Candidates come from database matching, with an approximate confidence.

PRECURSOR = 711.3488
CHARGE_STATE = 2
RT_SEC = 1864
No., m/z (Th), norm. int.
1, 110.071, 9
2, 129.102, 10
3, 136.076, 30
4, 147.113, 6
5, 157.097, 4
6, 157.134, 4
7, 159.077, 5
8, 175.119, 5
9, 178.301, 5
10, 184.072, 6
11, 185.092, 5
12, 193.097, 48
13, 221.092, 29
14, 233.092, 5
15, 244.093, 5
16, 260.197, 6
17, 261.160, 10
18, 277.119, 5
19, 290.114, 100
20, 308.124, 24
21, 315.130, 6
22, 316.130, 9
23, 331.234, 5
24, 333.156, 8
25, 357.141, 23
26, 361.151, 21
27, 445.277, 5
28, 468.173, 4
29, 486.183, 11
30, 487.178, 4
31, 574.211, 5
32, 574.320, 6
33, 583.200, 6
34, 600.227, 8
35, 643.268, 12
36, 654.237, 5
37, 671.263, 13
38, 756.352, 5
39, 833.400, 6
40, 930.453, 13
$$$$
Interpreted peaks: b3-H2O+ at 290.11; a2+ at 193.10; imm(Y) at 136.08; b2+ at 221.09; b3+ at 308.12; internal-PSGD at 357.14; b4-H2O+ at 361.15; y9+ at 930.45; internal-PSGDE at 486.18; y1-H2O+ at 129.10; internal-PSGDEN at 600.23; y1+ at 147.11; y2+ at 260.20; y5+ at 574.32; internal-ENA at 315.13; y8+ at 833.40; y4+ at 445.28; internal-PS at 185.09; internal-SA at 159.08; y3+ at 331.23; internal-EN at 244.09; internal-PS-CO at 157.10
Sequence: GYSAIPSGDENALK
Confidence: 99%
Modified residues: none
Precursor mass error: -0.3 ppm
Cleavages seen: 9 of 13
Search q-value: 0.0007
From protein: Cathepsin L1-like (O3P69_019055, A0AAW0T869)
Protein's organism: Scylla paramamosain
Measured neutral mass: 1420.683 Da
Order taken from the database: G1-Y2, A4-I5, S7-D9

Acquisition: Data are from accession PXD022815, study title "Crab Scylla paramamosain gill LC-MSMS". The sample under study is from Scylla paramamosain. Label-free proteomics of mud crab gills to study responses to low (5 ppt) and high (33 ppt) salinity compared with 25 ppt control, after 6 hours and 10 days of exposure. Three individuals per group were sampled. The proteins underwent trypsin digestion. Setup: Orbitrap Fusion Lumos, HCD.